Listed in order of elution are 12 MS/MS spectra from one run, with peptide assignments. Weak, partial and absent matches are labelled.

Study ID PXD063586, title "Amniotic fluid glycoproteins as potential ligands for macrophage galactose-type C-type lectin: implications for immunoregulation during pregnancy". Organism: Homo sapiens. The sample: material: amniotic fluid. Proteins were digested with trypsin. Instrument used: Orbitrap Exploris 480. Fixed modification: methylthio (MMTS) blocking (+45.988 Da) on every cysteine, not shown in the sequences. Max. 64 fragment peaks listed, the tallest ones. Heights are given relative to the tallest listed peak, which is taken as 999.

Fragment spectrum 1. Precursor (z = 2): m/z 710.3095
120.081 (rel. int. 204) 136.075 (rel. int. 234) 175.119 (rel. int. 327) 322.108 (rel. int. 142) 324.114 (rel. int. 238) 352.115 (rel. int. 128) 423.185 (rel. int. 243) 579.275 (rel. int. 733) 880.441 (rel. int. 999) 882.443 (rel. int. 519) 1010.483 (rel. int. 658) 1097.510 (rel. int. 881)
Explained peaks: 175.119: y1+; 324.114: y2+; 423.185: y3+; 579.275: y5+; 880.441: y8+; 322.108: b3+
Putative IDs:
#1 SSM(ox)SETTVGVVCR as its M+2 isotope	99%
PTMs: oxidation on M3; Formula: C54H96N16O22S3; Taxon: Homo sapiens; Neutral mass: 1418.604 Da (M+2 peak)

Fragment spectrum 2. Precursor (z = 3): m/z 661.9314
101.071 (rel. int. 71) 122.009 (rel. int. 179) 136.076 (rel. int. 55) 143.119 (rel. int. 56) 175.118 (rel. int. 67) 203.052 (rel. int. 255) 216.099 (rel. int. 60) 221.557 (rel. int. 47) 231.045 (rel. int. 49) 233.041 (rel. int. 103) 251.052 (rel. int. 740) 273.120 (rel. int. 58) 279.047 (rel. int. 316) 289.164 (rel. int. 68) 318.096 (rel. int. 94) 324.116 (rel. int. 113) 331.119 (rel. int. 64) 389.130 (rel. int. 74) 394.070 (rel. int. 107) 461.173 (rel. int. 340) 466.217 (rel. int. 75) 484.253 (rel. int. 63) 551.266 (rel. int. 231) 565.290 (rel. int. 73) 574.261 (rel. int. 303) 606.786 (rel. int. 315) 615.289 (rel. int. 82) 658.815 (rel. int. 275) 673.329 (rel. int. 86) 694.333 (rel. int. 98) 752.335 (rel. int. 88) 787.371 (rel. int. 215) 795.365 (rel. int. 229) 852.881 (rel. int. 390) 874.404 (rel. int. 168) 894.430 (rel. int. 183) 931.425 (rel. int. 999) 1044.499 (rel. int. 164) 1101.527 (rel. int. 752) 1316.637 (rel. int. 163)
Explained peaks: 175.118: y1+; 324.116: y2+; 461.173: y3+; 574.261: y4+; 673.329: y5+; 787.371: y6+; 874.404: y7+; 931.425: y8+; 466.217: y8++; 1044.499: y9+; 1101.527: y10+; 551.266: y10++; 615.289: y11++; 1316.637: y12+; 658.815: y12++; 694.333: y13++; 795.365: y15++; 852.881: y16++; 279.047: b2+; 394.070: b3+; 606.786: y11-NH3++; 122.009: a1+; 251.052: a2+; 216.099: int. SQ; 273.120: int. SQG; 318.096: int. DSD; 389.130: int. DSDA; 101.071: Q immonium
Putative IDs:
#1 CEDSDASQGLGSNVIHCR as its M+1 isotope	99%
PTMs: only the fixed ones; Formula: C75H123N25O30S4; Taxon: Homo sapiens; Neutral mass: 1982.772 Da (M+1 peak)

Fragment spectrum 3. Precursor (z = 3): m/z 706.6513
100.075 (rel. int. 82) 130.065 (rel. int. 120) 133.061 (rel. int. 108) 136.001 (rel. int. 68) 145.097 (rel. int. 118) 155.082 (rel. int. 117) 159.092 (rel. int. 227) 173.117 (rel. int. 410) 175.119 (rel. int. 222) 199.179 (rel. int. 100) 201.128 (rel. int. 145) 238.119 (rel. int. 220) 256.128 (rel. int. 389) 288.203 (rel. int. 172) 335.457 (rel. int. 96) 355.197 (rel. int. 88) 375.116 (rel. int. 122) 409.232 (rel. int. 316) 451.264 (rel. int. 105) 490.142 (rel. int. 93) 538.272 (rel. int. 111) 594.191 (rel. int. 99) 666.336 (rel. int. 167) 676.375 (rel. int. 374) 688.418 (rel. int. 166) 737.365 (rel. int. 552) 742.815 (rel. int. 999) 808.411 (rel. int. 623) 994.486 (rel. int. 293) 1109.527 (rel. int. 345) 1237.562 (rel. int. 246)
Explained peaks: 175.119: y1+; 409.232: y3+; 538.272: y4+; 666.336: y5+; 737.365: y6+; 808.411: y7+; 994.486: y8+; 1109.527: y9+; 1237.562: y10+; 155.082: b2-H2O+; 256.128: b3-H2O+; 355.197: b4-H2O+; 145.097: a2+; 375.116: int. PCQ; 490.142: int. PCQD; 159.092: W immonium
Putative IDs:
#1 ATTVTGTPCQDWAAQEPHR as its M+3 isotope	50%
#2 ATTVTGTPCQ(deam)DWAAQEPHR as its M+2 isotope	45%
Either deamidation, or the instrument picked a heavier isotope.
Taxon: Homo sapiens; Neutral mass: 2116.932 Da (M+3 peak)

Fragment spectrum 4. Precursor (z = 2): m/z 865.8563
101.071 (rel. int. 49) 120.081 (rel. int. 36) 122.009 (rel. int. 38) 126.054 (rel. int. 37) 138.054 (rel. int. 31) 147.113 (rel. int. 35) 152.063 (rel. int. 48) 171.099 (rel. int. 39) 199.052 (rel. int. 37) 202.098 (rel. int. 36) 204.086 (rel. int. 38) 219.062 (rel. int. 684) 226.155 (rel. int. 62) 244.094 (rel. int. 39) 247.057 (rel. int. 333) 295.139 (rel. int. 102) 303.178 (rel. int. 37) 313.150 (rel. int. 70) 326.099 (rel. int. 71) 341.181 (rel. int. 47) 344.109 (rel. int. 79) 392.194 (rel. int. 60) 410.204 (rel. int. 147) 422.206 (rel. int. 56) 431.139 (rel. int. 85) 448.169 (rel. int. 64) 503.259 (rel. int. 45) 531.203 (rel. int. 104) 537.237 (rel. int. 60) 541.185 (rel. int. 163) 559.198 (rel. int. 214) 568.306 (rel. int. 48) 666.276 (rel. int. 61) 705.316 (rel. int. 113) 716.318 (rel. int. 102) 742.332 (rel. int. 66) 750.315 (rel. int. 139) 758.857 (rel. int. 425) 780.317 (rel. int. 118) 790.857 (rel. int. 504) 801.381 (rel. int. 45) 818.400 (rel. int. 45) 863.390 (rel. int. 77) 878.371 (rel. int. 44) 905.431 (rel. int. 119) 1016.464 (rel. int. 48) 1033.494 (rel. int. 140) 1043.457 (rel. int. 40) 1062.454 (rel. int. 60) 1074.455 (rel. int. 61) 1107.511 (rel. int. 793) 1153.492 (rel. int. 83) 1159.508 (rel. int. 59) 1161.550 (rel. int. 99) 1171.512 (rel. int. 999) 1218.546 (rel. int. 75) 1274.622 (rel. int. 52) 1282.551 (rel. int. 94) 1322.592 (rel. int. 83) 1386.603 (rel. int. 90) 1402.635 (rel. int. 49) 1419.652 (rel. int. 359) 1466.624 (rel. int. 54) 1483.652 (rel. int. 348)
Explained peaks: 147.113: y1+; 422.206: y3+; 537.237: y4+; 666.276: y5+; 780.317: y6+; 1074.455: y8+; 1171.512: y9+; 1386.603: y11+; 1483.652: y12+; 742.332: y12++; 790.857: y13++; 247.057: b2+; 344.109: b3+; 431.139: b4+; 559.198: b5+; 716.318: y6-CH4SO+; 863.390: y7-CH4SO+; 1107.511: y9-CH4SO+; 1153.492: y9-H2O+; 1282.551: y10-NH3+; 1322.592: y11-CH4SO+; 1419.652: y12-CH4SO+; 1466.624: y12-NH3+; 758.857: y13-CH4SO++; 326.099: b3-H2O+; 541.185: b5-H2O+; 122.009: a1+; 219.062: a2+; 531.203: a5+; 244.094: int. NE; 295.139: int. PSQ-H2O; 313.150: int. PSQ; 392.194: int. PFF; 410.204: int. PPSQ; 101.071: Q immonium; 120.081: F immonium
Putative IDs:
#1 CPPSQPFFNEDQM(ox)K as its M+1 isotope	99%
PTMs: oxidation on M13; Formula: C74H108N18O24S3; Taxon: Homo sapiens; Neutral mass: 1729.698 Da (M+1 peak)

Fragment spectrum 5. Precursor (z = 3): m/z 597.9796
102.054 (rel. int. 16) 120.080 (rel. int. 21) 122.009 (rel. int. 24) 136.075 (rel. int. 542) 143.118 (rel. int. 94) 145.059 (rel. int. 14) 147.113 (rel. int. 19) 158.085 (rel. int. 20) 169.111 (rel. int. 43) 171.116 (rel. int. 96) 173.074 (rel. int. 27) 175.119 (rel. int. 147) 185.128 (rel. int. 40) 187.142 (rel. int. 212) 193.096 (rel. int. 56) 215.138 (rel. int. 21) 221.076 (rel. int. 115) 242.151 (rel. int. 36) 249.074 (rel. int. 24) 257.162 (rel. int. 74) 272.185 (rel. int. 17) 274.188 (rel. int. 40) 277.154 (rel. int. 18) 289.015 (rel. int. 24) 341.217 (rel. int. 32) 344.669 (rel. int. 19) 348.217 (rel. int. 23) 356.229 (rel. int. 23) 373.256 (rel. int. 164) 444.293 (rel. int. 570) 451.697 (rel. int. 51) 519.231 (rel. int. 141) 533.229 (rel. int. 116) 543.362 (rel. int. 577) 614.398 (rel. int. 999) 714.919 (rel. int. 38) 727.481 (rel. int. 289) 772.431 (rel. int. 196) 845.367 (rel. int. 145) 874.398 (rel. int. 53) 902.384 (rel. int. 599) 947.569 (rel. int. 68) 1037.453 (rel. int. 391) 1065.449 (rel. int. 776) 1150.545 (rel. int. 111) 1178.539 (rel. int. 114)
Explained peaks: 175.119: y1+; 274.188: y2+; 373.256: y3+; 444.293: y4+; 543.362: y5+; 272.185: y5++; 614.398: y6+; 727.481: y7+; 947.569: y9+; 714.919: y13++; 772.431: y14++; 249.074: b2+; 845.367: b7+; 902.384: b8+; 451.697: b8++; 1065.449: b9+; 533.229: b9++; 1178.539: b10+; 257.162: y2-NH3+; 356.229: y3-NH3+; 122.009: a1+; 221.076: a2+; 1037.453: a9+; 1150.545: a10+; 185.128: int. LA; 242.151: int. AVA; 277.154: int. YL; 341.217: int. AVAV; 102.054: E immonium; 136.075: Y immonium
Putative IDs:
#1 CVDRPVEGYLAVAVVR	99%
PTMs: only the fixed ones; Formula: C78H130N22O22S2; Taxon: Homo sapiens; Neutral mass: 1790.917 Da

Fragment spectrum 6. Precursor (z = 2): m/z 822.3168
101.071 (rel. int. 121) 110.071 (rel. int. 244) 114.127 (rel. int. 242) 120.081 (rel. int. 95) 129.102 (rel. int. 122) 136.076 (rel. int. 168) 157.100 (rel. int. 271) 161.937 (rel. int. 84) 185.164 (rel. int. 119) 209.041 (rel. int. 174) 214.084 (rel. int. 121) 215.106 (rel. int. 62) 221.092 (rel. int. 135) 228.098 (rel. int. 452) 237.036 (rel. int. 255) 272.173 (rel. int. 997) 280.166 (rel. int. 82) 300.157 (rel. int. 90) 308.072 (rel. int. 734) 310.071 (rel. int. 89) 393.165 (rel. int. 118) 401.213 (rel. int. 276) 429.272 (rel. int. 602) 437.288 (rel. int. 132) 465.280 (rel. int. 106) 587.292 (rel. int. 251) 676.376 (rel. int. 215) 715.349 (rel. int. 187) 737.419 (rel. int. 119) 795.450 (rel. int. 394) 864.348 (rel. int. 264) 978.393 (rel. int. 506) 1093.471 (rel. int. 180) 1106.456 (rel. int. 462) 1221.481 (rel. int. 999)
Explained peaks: 272.173: y2+; 401.213: y3+; 587.292: y4+; 715.349: y5+; 864.348: y6+; 978.393: y7+; 1106.456: y8+; 1221.481: y9+; 237.036: b2+; 308.072: b3+; 209.041: a2+; 300.157: int. ALD; 101.071: Q immonium
Putative IDs:
#1 SCALDQNCQWEPR as its M+2 isotope	99%
PTMs: only the fixed ones; Formula: C65H100N20O22S4; Taxon: Homo sapiens; Neutral mass: 1642.619 Da (M+2 peak)

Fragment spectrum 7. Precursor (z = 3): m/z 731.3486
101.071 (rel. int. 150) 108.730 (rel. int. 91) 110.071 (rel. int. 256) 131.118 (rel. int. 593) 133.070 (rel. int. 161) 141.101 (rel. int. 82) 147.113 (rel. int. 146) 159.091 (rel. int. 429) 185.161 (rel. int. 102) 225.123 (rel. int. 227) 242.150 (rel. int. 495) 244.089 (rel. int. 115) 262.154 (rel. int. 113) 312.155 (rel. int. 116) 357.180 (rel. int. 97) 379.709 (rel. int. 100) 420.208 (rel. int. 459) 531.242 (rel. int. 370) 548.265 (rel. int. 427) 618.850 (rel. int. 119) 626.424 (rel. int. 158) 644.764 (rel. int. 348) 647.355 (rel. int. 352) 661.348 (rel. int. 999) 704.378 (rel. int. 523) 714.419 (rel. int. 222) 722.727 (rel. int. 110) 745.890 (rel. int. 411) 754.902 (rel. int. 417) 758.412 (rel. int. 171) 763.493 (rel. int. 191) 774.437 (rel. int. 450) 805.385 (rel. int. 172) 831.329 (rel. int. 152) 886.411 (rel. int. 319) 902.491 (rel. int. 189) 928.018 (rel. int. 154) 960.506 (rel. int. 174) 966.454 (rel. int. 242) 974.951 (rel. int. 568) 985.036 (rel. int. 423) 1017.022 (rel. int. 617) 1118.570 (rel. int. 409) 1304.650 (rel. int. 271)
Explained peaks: 147.113: y1+; 420.208: y4+; 548.265: y5+; 661.348: y6+; 774.437: y7+; 902.491: y8+; 1118.570: y10+; 1304.650: y11+; 974.951: y17++; 242.150: b2+; 644.764: b11++; 531.242: y5-NH3+; 225.123: b2-NH3+; 312.155: b3-NH3+; 101.071: Q immonium; 110.071: H immonium; 159.091: W immonium
Putative IDs:
#1 LQSGTHCLWTDQLLQGSEK as its M+2 isotope	99%
PTMs: only the fixed ones; Formula: C93H148N26O31S2; Taxon: Homo sapiens; Neutral mass: 2191.024 Da (M+2 peak)

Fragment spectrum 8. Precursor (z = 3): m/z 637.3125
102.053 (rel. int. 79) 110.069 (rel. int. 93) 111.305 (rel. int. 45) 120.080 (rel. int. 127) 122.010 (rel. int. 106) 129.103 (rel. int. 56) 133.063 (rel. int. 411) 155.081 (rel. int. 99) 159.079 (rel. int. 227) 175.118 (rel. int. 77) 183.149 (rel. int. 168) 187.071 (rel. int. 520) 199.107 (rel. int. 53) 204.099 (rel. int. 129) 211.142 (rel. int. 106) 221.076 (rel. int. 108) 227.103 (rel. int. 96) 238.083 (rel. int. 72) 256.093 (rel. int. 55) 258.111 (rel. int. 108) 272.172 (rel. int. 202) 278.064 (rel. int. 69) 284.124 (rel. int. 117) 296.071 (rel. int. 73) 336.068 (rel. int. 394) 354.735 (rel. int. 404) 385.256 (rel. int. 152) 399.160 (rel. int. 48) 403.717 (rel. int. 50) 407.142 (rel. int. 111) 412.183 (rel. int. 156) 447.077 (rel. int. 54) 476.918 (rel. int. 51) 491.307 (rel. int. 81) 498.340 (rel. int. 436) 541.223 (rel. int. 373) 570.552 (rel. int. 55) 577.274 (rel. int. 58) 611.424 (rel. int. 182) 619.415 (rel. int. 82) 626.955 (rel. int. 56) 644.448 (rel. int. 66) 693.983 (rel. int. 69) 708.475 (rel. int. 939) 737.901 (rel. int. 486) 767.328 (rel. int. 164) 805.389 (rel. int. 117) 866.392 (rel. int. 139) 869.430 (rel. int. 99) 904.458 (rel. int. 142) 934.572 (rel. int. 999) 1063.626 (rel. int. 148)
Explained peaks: 175.118: y1+; 272.172: y2+; 385.256: y3+; 498.340: y4+; 611.424: y5+; 708.475: y6+; 934.572: y8+; 737.901: y13++; 187.071: b2+; 336.068: b3+; 159.079: a2+; 155.081: int. PG; 199.107: int. EP-CO; 227.103: int. EP; 258.111: int. EQ; 284.124: int. PGE; 412.183: int. PGEQ; 541.223: int. PGEQE; 102.053: E immonium
Putative IDs:
#1 GECVPGEQEPEPILIPR as its M+1 isotope	99%
PTMs: only the fixed ones; Formula: C82H133N21O27S2; Taxon: Homo sapiens; Neutral mass: 1908.916 Da (M+1 peak)

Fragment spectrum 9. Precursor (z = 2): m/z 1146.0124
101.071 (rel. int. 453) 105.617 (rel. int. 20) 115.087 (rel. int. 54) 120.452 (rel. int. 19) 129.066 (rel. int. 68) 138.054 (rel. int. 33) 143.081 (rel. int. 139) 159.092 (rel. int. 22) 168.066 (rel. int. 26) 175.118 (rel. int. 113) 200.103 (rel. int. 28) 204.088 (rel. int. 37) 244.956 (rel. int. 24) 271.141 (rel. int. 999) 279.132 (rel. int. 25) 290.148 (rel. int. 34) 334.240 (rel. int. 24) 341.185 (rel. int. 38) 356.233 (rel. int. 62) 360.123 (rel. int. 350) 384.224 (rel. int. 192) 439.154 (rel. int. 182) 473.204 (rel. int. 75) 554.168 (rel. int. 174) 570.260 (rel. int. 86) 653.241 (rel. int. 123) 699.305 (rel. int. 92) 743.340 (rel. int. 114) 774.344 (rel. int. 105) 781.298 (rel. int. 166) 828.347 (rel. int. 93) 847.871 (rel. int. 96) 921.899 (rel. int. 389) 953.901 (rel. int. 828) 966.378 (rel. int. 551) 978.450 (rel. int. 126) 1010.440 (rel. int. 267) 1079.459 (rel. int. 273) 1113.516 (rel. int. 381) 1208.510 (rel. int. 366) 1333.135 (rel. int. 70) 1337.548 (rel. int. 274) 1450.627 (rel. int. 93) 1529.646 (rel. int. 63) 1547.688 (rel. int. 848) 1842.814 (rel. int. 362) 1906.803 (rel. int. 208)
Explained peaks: 175.118: y1+; 290.148: y2+; 554.168: y4+; 653.241: y5+; 781.298: y6+; 966.378: y8+; 1079.459: y9+; 1208.510: y10+; 1337.548: y11+; 1450.627: y12+; 1547.688: y13+; 774.344: y13++; 847.871: y14++; 1906.803: y16+; 953.901: y16++; 1010.440: y17++; 143.081: b2+; 271.141: b3+; 384.224: b4+; 743.340: b7+; 921.899: y16-CH4SO++; 978.450: y17-CH4SO++; 115.087: a2+; 1113.516: prec-CH4SO++; 200.103: int. AQ; 360.123: int. PDM(ox); 473.204: int. LPDM(ox); 570.260: int. PDM(ox)PL; 699.305: int. PDM(ox)PLE; 101.071: Q immonium
Putative IDs:
#1 AAQLPDM(ox)PLEELGQQVDCDR as its M+1 isotope	99%
PTMs: oxidation on M7; Formula: C93H152N26O35S3; Taxon: Homo sapiens; Neutral mass: 2290.010 Da (M+1 peak)

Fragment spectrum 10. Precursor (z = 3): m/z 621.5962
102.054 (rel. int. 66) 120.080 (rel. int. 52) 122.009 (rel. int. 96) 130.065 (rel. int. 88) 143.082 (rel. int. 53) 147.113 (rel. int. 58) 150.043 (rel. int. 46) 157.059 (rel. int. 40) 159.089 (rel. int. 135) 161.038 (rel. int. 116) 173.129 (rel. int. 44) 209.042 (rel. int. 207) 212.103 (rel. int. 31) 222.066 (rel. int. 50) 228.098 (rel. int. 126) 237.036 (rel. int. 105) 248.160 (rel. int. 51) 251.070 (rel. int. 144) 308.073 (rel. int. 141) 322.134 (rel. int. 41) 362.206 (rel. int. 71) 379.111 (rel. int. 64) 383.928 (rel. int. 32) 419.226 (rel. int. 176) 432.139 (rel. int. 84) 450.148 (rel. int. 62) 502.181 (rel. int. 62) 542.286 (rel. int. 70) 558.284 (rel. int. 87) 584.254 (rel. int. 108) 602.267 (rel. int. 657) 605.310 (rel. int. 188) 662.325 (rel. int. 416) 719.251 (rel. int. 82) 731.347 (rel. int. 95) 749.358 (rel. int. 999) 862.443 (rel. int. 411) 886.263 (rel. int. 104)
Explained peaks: 147.113: y1+; 248.160: y2+; 362.206: y3+; 419.226: y4+; 605.310: y5+; 662.325: y6+; 749.358: y7+; 862.443: y8+; 237.036: b2+; 308.073: b3+; 379.111: b4+; 450.148: b5+; 886.263: b9+; 731.347: y7-H2O+; 432.139: b5-H2O+; 719.251: b8-H2O+; 209.042: a2+; 143.082: int. AA; 102.054: E immonium
Putative IDs:
#1 SCAAAGTECLISGWGNTK as its M+2 isotope	99%
PTMs: only the fixed ones; Formula: C75H121N21O26S4; Taxon: Sus scrofa; Neutral mass: 1861.767 Da (M+2 peak)

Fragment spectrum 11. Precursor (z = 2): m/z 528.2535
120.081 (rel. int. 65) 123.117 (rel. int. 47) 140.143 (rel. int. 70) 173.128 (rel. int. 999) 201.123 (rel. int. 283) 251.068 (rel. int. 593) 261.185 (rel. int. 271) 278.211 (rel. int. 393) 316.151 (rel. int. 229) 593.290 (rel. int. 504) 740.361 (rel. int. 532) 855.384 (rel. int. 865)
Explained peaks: 593.290: y5+; 740.361: y6+; 855.384: y7+; 201.123: b2+; 316.151: b3+; 173.128: a2+; 120.081: F immonium
Putative IDs:
#1 SLDFGLVCR	85%
PTMs: only the fixed ones; Formula: C45H74N12O13S2; Taxon: Homo sapiens; Neutral mass: 1054.492 Da

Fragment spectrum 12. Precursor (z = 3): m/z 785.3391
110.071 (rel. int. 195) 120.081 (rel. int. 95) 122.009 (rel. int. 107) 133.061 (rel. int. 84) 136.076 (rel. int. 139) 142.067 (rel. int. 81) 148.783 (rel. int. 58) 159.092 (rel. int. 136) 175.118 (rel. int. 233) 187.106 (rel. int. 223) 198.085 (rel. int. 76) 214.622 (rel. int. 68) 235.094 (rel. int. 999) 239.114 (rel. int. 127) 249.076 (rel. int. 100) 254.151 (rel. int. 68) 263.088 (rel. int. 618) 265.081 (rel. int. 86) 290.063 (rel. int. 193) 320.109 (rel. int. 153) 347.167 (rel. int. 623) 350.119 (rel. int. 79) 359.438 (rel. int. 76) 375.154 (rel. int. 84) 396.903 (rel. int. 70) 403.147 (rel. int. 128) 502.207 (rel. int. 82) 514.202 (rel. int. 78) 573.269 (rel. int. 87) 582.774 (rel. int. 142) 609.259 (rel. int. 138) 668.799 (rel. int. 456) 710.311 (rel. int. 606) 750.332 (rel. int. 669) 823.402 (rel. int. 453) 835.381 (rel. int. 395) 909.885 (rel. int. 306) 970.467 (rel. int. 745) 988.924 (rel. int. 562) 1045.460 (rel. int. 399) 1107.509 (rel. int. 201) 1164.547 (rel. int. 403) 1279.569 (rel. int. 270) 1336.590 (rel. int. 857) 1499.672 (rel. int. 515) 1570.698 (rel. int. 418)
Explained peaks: 175.118: y1+; 347.167: y3+; 609.259: y5+; 710.311: y6+; 823.402: y7+; 970.467: y8+; 1107.509: y9+; 1164.547: y10+; 582.774: y10++; 1279.569: y11+; 1336.590: y12+; 668.799: y12++; 1499.672: y13+; 750.332: y13++; 1570.698: y14+; 835.381: y15++; 909.885: y16++; 988.924: y18++; 1045.460: y19++; 263.088: b2+; 235.094: a2+; 320.109: int. CLG; 350.119: int. TCV; 110.071: H immonium; 120.081: F immonium; 136.076: Y immonium
Putative IDs:
#1 LCLGTCVAYGDGHFITFDGDR as its M+2 isotope	99%
PTMs: only the fixed ones; Formula: C101H150N26O31S4; Taxon: Homo sapiens; Neutral mass: 2352.995 Da (M+2 peak)